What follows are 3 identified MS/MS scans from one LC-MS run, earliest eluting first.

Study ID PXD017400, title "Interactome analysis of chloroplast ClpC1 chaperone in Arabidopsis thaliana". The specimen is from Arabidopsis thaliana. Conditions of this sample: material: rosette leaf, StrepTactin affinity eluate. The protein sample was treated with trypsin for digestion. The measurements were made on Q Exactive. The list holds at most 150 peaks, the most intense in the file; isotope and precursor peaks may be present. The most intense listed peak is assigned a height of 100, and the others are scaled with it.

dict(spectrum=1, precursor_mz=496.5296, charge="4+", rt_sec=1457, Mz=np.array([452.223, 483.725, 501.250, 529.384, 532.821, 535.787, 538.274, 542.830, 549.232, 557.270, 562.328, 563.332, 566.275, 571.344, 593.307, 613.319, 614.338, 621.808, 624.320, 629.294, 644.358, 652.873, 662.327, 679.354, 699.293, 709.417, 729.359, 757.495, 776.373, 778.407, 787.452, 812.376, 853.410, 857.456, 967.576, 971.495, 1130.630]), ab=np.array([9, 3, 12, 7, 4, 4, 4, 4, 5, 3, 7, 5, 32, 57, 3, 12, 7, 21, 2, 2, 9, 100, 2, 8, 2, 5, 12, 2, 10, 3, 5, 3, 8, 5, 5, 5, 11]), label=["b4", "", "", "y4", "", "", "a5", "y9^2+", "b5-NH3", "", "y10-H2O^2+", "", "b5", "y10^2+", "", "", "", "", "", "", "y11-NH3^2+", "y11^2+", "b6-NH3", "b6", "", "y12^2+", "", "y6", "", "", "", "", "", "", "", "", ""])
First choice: HLSNNIYGGNRLDILKR
Reliability: fairly confident, 90%
Formula: C86H143N29O25 | Explained intensity: 63% | Precursor neutral mass: 1982.089 Da

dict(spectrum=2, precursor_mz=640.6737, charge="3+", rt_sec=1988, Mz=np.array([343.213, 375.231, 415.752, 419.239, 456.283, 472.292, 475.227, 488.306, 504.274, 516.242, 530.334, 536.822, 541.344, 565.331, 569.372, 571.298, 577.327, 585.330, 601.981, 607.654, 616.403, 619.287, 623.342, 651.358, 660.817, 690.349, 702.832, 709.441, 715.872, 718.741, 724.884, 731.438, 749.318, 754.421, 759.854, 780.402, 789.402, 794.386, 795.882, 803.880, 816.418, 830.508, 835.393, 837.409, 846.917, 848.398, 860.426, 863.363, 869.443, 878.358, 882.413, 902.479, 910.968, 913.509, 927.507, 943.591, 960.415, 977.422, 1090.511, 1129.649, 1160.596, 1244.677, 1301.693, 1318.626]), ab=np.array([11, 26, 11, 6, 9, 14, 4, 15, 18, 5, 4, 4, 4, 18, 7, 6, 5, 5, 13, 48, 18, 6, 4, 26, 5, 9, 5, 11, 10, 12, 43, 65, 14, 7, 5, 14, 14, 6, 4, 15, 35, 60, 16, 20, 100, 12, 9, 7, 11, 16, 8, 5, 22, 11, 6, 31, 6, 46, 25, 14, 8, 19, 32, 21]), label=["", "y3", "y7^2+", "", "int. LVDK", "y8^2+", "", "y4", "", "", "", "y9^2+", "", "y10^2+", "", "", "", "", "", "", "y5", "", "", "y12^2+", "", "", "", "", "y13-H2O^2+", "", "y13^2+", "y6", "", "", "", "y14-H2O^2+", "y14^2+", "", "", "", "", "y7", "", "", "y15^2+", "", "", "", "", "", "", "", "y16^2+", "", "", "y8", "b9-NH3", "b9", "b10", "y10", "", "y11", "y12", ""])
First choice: VKDEFGDGELVDKILDK
Reliability: confident, 99%
Formula: C85H138N20O30 | Explained intensity: 60% | Precursor neutral mass: 1918.999 Da

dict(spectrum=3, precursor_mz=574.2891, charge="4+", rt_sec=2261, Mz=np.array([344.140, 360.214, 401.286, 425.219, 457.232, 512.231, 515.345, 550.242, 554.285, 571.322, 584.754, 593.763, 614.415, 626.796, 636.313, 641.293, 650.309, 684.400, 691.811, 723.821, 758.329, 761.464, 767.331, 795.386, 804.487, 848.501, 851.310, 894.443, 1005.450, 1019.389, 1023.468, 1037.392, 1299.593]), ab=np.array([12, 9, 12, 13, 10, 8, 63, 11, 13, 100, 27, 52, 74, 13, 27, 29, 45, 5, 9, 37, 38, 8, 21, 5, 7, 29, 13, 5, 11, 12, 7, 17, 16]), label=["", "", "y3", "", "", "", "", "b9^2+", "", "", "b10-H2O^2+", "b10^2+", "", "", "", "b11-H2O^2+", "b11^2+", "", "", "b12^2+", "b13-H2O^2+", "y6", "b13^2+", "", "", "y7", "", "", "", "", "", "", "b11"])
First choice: YPSEHRDVDSLM[Oxidation]SFVNLLR
Reliability: fairly confident, 90%
Formula: C100H156N28O32S | Explained intensity: 43% | Precursor neutral mass: 2293.127 Da